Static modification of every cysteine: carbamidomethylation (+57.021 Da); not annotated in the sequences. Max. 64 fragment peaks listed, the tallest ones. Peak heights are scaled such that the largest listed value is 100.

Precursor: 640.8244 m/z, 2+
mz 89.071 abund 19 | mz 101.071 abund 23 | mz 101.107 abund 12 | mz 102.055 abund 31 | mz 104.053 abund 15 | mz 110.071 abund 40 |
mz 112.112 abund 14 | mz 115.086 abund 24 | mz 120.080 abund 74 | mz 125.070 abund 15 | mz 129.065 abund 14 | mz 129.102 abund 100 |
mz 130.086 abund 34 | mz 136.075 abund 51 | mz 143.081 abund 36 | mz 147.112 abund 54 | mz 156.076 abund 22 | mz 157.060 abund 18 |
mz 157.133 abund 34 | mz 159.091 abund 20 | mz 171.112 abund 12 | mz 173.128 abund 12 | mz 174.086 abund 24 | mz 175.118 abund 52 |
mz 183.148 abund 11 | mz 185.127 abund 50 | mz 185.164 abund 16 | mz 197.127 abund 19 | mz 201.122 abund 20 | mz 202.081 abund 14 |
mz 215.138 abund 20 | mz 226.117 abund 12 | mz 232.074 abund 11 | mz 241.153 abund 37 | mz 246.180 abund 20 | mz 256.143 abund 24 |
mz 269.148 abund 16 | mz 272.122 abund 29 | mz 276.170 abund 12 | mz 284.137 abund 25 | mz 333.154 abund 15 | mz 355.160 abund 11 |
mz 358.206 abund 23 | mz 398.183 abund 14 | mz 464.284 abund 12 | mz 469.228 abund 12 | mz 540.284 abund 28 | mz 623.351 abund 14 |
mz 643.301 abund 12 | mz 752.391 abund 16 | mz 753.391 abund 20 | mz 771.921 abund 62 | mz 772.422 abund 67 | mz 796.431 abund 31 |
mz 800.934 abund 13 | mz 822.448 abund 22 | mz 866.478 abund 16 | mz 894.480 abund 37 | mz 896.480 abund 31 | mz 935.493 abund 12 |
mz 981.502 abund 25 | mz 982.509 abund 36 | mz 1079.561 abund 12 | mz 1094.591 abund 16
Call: NSPWNFAFAVK
Certainty: 0.99
Chemical formula: C62H85N15O15 | Calculated monoisotopic mass: 1279.6350 Da | Backbone bonds with an ion: 6 of 10 | Observed mass: 1279.634 Da | Order taken from the database: N1-S2, N5-A7, F8-A9
Interpreted peaks: y1-H2O 129.10; imm. F 120.08; y1 147.11; y8 982.51; y1-NH3 130.09; y7 796.43; y9 2+ 540.28; a2 174.09; imm. W 159.09; y2 246.18; internal-NFA 333.15; b2 202.08; internal-PWN 398.18; y9 1079.56; imm. K 101.11; y4 464.28

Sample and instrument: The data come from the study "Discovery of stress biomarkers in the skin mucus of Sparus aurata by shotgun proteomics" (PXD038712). Source organism: Sparus aurata. Sample details: material: skin mucus; treatment: hypoxia. The sample was digested using trypsin. Tandem mass spectra were obtained on Q Exactive.